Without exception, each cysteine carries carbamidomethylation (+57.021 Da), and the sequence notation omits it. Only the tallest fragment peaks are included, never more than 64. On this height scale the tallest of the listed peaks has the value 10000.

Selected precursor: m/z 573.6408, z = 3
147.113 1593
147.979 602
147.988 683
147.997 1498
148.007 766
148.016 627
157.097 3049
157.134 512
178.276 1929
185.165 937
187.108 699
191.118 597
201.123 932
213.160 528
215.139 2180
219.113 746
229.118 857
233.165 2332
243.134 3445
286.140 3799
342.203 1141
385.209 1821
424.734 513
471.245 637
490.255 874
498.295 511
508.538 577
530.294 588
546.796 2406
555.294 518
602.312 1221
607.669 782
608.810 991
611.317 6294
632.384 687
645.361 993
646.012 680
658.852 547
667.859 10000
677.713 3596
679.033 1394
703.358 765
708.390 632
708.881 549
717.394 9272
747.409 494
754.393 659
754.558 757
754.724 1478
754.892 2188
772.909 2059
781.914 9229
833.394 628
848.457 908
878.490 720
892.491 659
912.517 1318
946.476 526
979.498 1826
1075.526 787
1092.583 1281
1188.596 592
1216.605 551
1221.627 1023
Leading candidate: [+43.0058]-IEVIEIMTDRGSGKK - 85%
Modified residues: carbamylation on the N-terminus | Molecular formula: C72H127N21O25S | Precursor error: -1.6 ppm | Share of listed intensity explained: 69% | Bond coverage: 10 of 14 | Residues the ladder does not order: R10-K14
Explained peaks: 147.113: y1, 157.097: b1, 185.165: int(VI-CO), 201.123: int(EV-CO), 213.160: int(VI), 215.139: int(IE-CO), 229.118: int(EV), 243.134: int(IE), 286.140: b2, 342.203: int(EVI), 385.209: b3, 424.734: y8 2+, 471.245: int(EVIE), 490.255: y9 2+, 498.295: b4, 546.796: y10 2+, 602.312: y11-H2O 2+, 611.317: y11 2+, 632.384: y6, 658.852: y12-H2O 2+, 667.859: y12 2+, 708.390: y13-H2O 2+, 708.881: y13-NH3 2+, 717.394: y13 2+, 747.409: y7, 772.909: y14-H2O 2+, 781.914: y14 2+, 848.457: y8, 979.498: y9, 1092.583: y10, 1221.627: y11

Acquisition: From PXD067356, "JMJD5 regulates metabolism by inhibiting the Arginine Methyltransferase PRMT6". The study's record names Homo sapiens and Mus musculus. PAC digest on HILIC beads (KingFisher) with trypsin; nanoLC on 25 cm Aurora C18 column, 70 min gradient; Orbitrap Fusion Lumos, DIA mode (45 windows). Sample conditions: genotype: JMJD5 wild type. Digestion: trypsin. Spectra were acquired by HCD fragmentation; the instrument was Orbitrap Fusion Lumos.